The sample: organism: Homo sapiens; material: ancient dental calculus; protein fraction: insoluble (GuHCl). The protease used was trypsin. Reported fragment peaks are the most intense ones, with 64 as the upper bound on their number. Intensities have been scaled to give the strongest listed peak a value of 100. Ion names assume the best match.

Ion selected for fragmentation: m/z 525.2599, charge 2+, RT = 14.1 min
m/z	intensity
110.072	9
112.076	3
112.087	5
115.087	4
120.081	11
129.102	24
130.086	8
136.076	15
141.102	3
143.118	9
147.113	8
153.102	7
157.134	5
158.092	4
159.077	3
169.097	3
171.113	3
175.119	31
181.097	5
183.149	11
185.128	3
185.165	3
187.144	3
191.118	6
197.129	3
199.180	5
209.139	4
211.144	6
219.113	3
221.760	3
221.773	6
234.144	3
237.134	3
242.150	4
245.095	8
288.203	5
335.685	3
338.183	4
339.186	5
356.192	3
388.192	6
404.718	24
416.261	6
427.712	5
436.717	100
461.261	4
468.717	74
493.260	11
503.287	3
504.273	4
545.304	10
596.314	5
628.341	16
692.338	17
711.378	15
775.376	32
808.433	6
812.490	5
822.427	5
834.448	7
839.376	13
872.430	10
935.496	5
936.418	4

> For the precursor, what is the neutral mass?
Mass (neutral) 1048.505 Da, computed as (m/z − 1.00728) × 2.

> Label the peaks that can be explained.
175.119: y1 | 288.203: y2 | 416.261: y3 | 545.304: y4 | 692.338: y5 | 839.376: y6 | 468.717: y7²⁺ | 211.144: b2 | 158.092: y1-NH3 | 628.341: y5-CH4SO | 775.376: y6-CH4SO | 872.430: y7-CH4SO | 436.717: y7-CH4SO²⁺ | 183.149: a2 | 493.260: parent-CH4SO²⁺ | 112.087: R-NH3 immonium

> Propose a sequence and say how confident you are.
LPM(+15.99)M(+15.99)EQIR
Confidence in the match: 99%

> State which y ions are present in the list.
y1, y2, y3, y4, y5, y6 and y7.